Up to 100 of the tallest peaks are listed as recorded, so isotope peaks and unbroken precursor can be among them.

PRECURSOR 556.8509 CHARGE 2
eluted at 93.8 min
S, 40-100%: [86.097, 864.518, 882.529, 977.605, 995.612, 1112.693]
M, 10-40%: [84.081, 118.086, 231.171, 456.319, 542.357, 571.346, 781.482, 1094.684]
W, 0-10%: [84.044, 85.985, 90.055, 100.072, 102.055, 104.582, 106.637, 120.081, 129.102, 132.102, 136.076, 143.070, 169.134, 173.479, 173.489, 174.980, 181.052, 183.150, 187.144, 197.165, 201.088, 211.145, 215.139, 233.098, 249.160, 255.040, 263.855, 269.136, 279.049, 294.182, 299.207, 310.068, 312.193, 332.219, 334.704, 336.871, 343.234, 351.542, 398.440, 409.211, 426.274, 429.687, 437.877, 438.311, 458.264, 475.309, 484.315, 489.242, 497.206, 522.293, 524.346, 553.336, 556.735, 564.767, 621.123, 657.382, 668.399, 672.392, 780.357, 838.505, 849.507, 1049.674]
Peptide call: KTILDPLTLV
Reliability: confident, 99%
Molecular formula: C52H93N11O15; Precursor mass error: +1.8 ppm; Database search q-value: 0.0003; Precursor neutral mass: 1111.687 Da; Residues whose order the peaks leave open: K1-I3
Ion assignments: y1 118.086, y2 231.171, y3 332.219, y5 542.357, y6 657.382, b3 343.234, b4 456.319, b5 571.346, b6 668.399, b6(2+) 334.704, b7 781.482, b8 882.529, b9 995.612, y5-H2O 524.346, b4-H2O 438.311, b5-H2O 553.336, b8-H2O 864.518, b9-H2O 977.605, p 1112.693, int PL-CO 183.150, int TI-CO 187.144, int PL 211.145, int TI 215.139, int PLT-H2O 294.182, int PLT 312.193, imm K-NH3 84.081, imm L/I 86.097

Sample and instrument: The sample was sourced from Homo sapiens. The peptides under study were measured in the absence of a protease digestion step. Note that the instrument was Orbitrap Fusion.